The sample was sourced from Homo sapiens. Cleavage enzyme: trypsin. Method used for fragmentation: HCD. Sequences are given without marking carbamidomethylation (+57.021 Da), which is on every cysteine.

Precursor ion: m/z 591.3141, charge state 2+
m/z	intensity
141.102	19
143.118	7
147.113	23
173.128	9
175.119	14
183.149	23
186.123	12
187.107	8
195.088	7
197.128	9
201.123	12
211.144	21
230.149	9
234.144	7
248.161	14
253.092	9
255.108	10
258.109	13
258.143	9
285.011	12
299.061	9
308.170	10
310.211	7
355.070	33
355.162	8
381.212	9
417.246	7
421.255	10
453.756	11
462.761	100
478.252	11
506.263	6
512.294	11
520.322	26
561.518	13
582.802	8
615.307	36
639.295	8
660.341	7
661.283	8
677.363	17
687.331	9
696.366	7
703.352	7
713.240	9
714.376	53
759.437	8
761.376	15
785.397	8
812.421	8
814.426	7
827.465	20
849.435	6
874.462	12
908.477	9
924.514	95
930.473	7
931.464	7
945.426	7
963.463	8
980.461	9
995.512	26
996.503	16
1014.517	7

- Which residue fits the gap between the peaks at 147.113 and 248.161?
  gap=101.048; residue=threonine (T); residue mass=101.048

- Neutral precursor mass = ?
  With 1.00728 as the proton mass, (m/z − 1.00728) × 2 = 1180.614 Da.

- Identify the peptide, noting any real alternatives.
    [+43.0058]-DVPIVHTETK | 0.99

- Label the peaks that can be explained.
  147.11 -> y1 | 183.15 -> int PI-CO | 197.13 -> int VP | 211.14 -> int PI | 230.15 -> y2-H2O | 248.16 -> y2 | 258.11 -> b2 | 310.21 -> int VPI | 355.16 -> b3 | 453.76 -> y8-H2O²⁺ | 462.76 -> y8²⁺ | 478.25 -> y4 | 512.29 -> y9²⁺ | 582.80 -> precursor-NH3²⁺ | 615.31 -> y5 | 677.36 -> int PIVHTE | 696.37 -> y6-H2O | 714.38 -> y6 | 827.47 -> y7 | 924.51 -> y8